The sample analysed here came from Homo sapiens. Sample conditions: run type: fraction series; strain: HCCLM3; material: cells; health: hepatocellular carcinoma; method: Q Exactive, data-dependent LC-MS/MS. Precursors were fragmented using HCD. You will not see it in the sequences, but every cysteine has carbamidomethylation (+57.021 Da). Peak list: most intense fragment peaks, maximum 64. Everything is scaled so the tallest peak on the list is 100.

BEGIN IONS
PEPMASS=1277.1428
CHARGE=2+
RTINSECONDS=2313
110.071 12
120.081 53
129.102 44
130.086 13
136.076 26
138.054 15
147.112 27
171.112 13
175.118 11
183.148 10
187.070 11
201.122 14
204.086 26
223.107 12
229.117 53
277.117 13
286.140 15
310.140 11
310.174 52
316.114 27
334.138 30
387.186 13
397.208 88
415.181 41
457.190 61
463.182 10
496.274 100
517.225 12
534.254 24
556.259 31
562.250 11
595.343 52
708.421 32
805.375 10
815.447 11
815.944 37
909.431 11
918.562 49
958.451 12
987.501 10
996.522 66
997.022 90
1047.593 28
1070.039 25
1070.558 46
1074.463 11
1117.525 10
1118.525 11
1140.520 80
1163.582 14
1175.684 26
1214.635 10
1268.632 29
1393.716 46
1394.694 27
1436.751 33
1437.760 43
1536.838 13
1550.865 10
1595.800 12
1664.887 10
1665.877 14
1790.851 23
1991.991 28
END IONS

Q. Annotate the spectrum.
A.
- 147.112: y1 +K
- 310.174: y2 +Y
- 397.208: y3 +S
- 496.274: y4 +V
- 595.343: y5 +V
- 708.421: y6 +L
- 918.562: y8 +PI
- 1047.593: y9 +E
- 1175.684: y10 +K
- 1664.887: y14
- 996.522: y17++ +PTE
- 1070.039: y18++ +F
- 229.117: b2 +VE
- 286.140: b3 +G
- 415.181: b4 +E
- 562.250: b5 +F
- 129.102: y1-H2O
- 130.086: y1-NH3
- 987.501: y17-H2O++
- 201.122: a2
- 387.186: a4
- 534.254: a5
- 1268.632: prec-NH3++
- 187.070: internal EG
- 277.117: internal EF
- 316.114: internal EGE
- 334.138: internal GEF
- 457.190: internal PTEE
- 463.182: internal EGEF
- 556.259: internal PTEEV
- 120.081: immonium F
- 136.076: immonium Y
- 997.022: y17++ isotope
- 1665.877: y14 isotope

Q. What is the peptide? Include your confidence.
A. VEGEFPTEEVTCKEPILVVSYK - 0.99